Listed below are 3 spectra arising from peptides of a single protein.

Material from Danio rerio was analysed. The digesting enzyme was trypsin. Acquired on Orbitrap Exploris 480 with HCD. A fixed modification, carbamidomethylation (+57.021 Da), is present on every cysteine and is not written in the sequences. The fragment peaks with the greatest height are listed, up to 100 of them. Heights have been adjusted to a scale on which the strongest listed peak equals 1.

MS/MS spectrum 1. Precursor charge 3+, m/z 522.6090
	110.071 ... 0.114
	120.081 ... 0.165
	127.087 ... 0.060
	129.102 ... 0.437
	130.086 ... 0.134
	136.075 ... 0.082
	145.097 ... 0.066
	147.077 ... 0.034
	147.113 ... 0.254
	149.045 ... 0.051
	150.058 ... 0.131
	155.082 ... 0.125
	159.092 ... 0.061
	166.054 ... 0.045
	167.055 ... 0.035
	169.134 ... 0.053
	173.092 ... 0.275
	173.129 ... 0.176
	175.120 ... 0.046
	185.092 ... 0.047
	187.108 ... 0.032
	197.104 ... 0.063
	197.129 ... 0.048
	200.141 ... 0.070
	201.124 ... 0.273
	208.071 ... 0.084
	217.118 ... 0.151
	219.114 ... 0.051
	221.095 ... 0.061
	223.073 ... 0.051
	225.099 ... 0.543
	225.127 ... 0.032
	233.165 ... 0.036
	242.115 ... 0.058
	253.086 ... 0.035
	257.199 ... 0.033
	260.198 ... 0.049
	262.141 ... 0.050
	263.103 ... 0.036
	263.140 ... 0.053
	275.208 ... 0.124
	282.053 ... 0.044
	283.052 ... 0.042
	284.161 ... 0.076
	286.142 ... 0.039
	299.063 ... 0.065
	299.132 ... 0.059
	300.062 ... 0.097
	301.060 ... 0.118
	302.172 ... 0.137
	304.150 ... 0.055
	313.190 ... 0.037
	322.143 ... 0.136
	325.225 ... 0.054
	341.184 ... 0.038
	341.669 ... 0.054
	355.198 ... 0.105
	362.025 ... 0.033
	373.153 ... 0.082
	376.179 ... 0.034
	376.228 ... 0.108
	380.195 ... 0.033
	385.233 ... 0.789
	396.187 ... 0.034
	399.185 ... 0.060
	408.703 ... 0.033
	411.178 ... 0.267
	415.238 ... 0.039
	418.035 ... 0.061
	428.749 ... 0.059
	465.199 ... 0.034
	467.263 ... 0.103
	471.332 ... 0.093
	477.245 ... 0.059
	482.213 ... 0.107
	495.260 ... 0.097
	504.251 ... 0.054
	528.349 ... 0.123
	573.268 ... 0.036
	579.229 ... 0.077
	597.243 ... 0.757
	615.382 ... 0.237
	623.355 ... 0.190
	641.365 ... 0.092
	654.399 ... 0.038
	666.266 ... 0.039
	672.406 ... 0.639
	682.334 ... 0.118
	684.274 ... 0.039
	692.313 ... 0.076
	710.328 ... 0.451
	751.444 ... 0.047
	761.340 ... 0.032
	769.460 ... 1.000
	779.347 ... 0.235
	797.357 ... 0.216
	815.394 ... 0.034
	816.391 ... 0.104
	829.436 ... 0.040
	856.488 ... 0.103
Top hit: SHWADLSPGSGPVKK
Conf.: 99%
Peak labels:
110.07 → immonium H
127.09 → PG-CO internal
129.10 → y1-H2O
130.09 → y1-NH3
147.11 → y1
155.08 → PG internal
159.09 → immonium W
169.13 → PV-CO internal
173.13 → LS-CO internal
185.09 → SP internal
197.10 → a2
197.13 → PV internal
201.12 → LS internal
225.10 → b2
242.12 → SPG internal
257.20 → y2-H2O
275.21 → y2
325.23 → PVK internal
341.18 → SGPV internal
355.20 → LSPG internal
373.15 → WAD internal
376.23 → y8-H2O 2+
385.23 → y8 2+
396.19 → PGSGP internal
399.19 → b7 2+
411.18 → b3
428.75 → y9 2+
471.33 → y4
482.21 → b4
495.26 → PGSGPV internal
528.35 → y5
579.23 → b5-H2O
597.24 → b5
615.38 → y6
654.40 → y7-H2O
672.41 → y7
682.33 → a6
692.31 → b6-H2O
710.33 → b6
751.44 → y8-H2O
769.46 → y8
779.35 → b7-H2O
797.36 → b7
856.49 → y9

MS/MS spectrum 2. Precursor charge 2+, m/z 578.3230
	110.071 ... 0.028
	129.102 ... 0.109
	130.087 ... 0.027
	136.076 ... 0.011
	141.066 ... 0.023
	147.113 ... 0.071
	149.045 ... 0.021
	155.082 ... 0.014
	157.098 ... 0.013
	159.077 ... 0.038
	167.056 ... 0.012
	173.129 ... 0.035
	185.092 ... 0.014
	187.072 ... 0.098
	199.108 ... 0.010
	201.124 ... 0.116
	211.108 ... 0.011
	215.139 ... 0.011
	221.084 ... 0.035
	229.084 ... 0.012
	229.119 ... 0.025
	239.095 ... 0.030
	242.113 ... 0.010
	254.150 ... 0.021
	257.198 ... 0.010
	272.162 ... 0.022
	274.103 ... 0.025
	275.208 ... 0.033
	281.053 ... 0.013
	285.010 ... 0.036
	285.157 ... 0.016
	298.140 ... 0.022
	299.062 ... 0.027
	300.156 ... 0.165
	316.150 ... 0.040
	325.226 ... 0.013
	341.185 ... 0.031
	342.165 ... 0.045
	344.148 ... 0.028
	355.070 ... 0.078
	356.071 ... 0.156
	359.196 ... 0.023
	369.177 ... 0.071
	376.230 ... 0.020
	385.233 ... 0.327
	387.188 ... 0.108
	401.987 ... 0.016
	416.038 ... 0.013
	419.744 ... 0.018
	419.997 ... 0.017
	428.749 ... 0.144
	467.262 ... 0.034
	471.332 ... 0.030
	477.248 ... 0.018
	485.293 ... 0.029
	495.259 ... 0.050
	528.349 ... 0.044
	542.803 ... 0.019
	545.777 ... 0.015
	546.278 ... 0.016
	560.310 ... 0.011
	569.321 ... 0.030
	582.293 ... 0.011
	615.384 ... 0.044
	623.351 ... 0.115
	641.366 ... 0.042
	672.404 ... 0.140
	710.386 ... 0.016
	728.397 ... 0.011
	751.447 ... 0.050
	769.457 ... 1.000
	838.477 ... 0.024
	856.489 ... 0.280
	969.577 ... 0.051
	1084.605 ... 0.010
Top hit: ADLSPGSGPVKK
Conf.: 99%
Peak labels:
129.10 → y1-H2O
130.09 → y1-NH3
147.11 → y1
155.08 → PG internal
157.10 → SP-CO internal
159.08 → a2
173.13 → LS-CO internal
185.09 → SP internal
187.07 → b2
201.12 → LS internal
229.12 → DL internal
242.11 → SPG internal
254.15 → GPV internal
257.20 → y2-H2O
272.16 → a3
275.21 → y2
298.14 → DLS-H2O internal
300.16 → b3
316.15 → DLS internal
325.23 → PVK internal
341.19 → SGPV internal
359.20 → a4
369.18 → b4-H2O
376.23 → y8-H2O 2+
385.23 → y8 2+
387.19 → b4
419.74 → y9-H2O 2+
428.75 → y9 2+
471.33 → y4
485.29 → y10 2+
495.26 → PGSGPV internal
528.35 → y5
542.80 → y11 2+
569.32 → prec-H2O 2+
615.38 → y6
672.40 → y7
751.45 → y8-H2O
769.46 → y8
838.48 → y9-H2O
856.49 → y9
969.58 → y10
1084.61 → y11

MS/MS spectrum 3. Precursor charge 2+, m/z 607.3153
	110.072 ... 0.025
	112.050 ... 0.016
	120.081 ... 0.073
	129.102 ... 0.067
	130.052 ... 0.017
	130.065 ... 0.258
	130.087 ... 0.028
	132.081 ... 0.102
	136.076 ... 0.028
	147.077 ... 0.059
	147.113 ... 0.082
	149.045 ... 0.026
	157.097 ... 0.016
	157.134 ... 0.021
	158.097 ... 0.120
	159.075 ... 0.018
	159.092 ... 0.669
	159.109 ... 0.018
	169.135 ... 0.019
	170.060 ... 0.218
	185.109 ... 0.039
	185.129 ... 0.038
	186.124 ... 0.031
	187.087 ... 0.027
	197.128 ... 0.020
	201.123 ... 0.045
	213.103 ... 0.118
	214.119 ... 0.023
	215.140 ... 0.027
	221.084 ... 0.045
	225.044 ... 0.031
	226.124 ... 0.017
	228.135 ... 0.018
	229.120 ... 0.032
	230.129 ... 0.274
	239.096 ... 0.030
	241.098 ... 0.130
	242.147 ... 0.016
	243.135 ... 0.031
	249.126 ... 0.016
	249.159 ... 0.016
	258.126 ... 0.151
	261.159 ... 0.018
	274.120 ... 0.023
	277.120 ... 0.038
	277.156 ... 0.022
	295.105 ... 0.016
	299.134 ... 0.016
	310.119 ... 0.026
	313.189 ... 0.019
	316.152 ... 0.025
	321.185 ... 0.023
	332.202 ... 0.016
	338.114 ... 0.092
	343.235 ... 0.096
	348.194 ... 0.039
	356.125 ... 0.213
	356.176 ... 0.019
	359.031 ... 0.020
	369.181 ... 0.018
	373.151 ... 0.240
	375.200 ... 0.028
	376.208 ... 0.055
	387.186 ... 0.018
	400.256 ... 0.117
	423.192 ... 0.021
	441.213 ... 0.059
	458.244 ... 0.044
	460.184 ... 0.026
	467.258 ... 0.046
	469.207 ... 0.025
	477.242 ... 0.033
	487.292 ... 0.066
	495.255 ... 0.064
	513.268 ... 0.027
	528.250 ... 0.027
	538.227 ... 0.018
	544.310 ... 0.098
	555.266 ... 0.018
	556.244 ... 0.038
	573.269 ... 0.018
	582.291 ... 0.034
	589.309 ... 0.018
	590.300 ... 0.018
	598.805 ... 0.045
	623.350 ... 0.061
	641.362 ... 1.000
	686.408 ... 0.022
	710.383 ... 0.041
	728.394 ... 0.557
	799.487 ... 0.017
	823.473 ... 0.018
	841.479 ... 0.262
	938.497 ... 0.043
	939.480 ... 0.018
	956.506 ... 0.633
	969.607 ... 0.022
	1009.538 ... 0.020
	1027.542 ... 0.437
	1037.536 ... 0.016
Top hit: WADLSPGSGPVK
Conf.: 99%
Peak labels:
129.10 → y1-H2O
130.09 → y1-NH3
147.11 → y1
159.09 → immonium W
169.14 → PV-CO internal
197.13 → PV internal
201.12 → LS internal
229.12 → DL internal
230.13 → a2
258.13 → b2
299.13 → PGSG internal
316.15 → DLS internal
321.19 → y7 2+
343.24 → y3
373.15 → b3
387.19 → ADLS internal
400.26 → y4
487.29 → y5
495.26 → PGSGPV internal
544.31 → y6
573.27 → b5
598.81 → prec-NH3 2+
623.35 → y7-H2O
641.36 → y7
710.38 → y8-H2O
728.39 → y8
823.47 → y9-H2O
841.48 → y9
938.50 → y10-H2O
939.48 → y10-NH3
956.51 → y10
1009.54 → y11-H2O
1027.54 → y11

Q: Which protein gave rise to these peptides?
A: Hemoglobin subunit alpha (hbaa1, Q90487).

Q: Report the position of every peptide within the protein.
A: SHWADLSPGSGPVKK (45-59), WADLSPGSGPVK (47-58), ADLSPGSGPVKK (48-59).

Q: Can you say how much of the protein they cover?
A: Of the 143 residues in the protein, the peptides cover 15, or 10%.